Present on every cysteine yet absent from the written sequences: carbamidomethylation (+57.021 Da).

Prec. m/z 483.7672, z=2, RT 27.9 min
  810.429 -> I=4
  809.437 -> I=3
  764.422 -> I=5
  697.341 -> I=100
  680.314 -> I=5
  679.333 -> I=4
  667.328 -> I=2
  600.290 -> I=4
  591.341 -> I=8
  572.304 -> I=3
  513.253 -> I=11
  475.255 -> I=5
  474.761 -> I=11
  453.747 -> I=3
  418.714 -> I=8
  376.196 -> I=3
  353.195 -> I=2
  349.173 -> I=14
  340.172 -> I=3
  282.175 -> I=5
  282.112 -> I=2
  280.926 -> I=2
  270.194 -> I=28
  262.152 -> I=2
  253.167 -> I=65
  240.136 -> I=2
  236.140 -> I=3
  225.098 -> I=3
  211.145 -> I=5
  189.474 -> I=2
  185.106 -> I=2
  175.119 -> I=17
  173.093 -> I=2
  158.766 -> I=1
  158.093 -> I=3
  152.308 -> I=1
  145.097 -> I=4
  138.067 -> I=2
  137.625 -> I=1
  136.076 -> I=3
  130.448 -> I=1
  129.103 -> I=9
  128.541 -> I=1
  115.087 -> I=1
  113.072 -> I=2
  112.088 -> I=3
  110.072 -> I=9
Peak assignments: 110.07 immonium H, 112.09 immonium R-NH3, 158.09 y1-NH3, 175.12 y1, 225.10 int SH, 253.17 b2-NH3, 262.15 y2, 270.19 b2, 340.17 y6-H2O²⁺, 349.17 y6²⁺, 353.20 b6²⁺, 376.20 y3, 418.71 y7-NH3²⁺, 474.76 precursor-H2O²⁺, 475.26 precursor-NH3²⁺, 513.25 y4, 591.34 b5, 600.29 y5, 679.33 y6-H2O, 680.31 y6-NH3, 697.34 y6
Proposed sequence: IRPSHNSR (prob. 99%)
Elemental formula: C39H67N17O12
Monoisotopic mass: 965.5155 Da
Precursor error: +4.5 ppm
Source protein: Centrosomal protein of 76 kDa (CEP76, Q8TAP6)
Taxon: Homo sapiens
Observed mass: 965.520 Da
Residues the ladder does not order: I1-R2

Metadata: The biological material was derived from Homo sapiens. The technique used to fragment the peptides was HCD.